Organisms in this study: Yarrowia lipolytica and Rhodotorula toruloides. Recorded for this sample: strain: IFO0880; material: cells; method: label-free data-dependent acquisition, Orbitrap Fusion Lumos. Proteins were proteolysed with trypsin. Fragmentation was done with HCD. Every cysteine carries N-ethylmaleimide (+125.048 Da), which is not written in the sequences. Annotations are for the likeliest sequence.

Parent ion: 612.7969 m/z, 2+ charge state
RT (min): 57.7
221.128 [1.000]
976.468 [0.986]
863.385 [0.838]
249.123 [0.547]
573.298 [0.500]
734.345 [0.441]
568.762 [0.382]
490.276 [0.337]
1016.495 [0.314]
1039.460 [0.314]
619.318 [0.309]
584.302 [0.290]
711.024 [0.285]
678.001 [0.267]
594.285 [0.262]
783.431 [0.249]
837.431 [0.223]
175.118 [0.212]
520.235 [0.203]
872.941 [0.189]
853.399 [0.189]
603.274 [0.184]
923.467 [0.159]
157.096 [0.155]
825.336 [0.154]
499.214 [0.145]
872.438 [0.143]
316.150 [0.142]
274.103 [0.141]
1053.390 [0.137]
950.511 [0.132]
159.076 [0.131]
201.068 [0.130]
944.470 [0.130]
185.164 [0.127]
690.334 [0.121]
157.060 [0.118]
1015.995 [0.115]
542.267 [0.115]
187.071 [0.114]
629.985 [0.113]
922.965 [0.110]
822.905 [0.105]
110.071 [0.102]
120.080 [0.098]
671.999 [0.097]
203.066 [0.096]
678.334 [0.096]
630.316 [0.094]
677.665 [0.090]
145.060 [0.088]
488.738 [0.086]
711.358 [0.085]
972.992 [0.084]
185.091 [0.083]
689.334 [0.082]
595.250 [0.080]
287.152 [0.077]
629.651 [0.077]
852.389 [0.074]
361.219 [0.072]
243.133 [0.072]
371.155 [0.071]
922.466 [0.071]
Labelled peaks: 175.118 (y1 +R) | 490.276 (y4 +PAF) | 619.318 (y5 +E) | 734.345 (y6 +D) | 863.385 (y7 +E) | 976.468 (y8 +I) | 488.738 (y8²⁺) | 249.123 (b2 +TF) | 221.128 (a2) | 120.080 (imm. F)
Plausible peptides:
- TFIEDEPAFR 99%
Molecular formula: C56H81N13O18
Calculated mass: 1223.5823 Da
Precursor error: -2.5 ppm
Intensity explained: 37%
Bond coverage: 6 of 9
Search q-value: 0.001
Observed mass: 1223.579 Da
Cleavage: one end was not made by the enzyme